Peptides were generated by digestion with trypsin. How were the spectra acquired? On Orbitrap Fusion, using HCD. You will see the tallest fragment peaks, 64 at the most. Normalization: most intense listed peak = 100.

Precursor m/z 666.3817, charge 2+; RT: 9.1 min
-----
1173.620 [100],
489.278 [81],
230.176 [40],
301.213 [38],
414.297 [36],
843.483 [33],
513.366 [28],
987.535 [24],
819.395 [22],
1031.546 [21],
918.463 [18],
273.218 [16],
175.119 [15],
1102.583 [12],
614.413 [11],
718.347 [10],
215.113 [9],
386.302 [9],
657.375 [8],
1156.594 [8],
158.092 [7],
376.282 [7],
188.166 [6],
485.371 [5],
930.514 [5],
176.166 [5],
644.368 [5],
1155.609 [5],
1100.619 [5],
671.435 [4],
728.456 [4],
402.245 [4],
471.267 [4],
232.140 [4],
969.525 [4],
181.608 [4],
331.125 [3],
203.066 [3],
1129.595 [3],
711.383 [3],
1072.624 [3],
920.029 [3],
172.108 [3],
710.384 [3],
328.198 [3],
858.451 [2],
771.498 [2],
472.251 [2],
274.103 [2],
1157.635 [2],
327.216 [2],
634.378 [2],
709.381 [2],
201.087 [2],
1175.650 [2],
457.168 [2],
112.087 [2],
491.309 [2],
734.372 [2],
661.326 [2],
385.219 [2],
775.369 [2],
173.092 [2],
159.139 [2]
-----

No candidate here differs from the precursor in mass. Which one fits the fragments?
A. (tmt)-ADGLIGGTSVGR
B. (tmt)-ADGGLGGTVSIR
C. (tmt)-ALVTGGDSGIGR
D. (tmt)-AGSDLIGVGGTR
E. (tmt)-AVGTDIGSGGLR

(C)
In terms of matched b and y ions, the counts are 6 for A, 5 for B, 20 for C, 6 for D and 9 for E.

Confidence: confident
Fragment assignments: [(112.09, "imm(R-NH3)"), (158.09, "y1-NH3"), (175.12, "y1"), (203.07, "int DS"), (215.11, "y2-NH3"), (232.14, "y2"), (301.21, "b1"), (327.22, "y3-H2O"), (328.20, "y3-NH3"), (331.13, "int TGGD"), (385.22, "y4-NH3"), (386.30, "a2"), (402.25, "y4"), (414.30, "b2"), (471.27, "y5-H2O"), (472.25, "y5-NH3"), (485.37, "a3"), (489.28, "y5"), (513.37, "b3"), (614.41, "b4"), (657.38, "parent-H2O++"), (661.33, "y7"), (671.44, "b5"), (718.35, "y8"), (728.46, "b6"), (819.40, "y9"), (843.48, "b7"), (918.46, "y10"), (930.51, "b8"), (969.53, "b9-H2O"), (987.54, "b9"), (1031.55, "y11"), (1072.62, "a10"), (1100.62, "b10"), (1157.64, "b11")]